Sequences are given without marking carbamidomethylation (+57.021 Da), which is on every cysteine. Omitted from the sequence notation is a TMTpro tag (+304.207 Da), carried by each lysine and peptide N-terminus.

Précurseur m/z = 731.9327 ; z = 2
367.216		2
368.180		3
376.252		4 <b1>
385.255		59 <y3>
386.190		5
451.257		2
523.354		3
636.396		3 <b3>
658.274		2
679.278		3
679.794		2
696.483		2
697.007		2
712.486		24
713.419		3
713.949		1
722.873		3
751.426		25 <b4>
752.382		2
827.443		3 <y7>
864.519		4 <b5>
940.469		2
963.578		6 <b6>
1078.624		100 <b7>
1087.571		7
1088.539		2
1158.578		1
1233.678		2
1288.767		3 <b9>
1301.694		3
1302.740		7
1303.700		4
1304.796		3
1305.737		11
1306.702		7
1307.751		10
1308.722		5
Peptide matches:
1) AFLDLVDPLR (confidence 99%)
Theoretical neutral mass: 1461.8516 Da
Error: -0.5 ppm
From protein: Bifunctional glutamine synthetase adenylyltransferase/adenylyl-removing enzyme (glnE, A0A291Q631)
Protein positions: 844-853
Precursor neutral mass: 1461.851 Da
Order taken from the database: F2-L3, P8-L9

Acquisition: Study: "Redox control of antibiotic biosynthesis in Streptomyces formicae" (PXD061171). Sampled organism(s): Streptomyces formicae. Recorded for this sample: material: whole-cell biomass; medium: SFM agar; time: 5 days growth. Peptides were generated by digestion with trypsin. For these measurements the instrument was Orbitrap Eclipse and fragmentation was done by CID.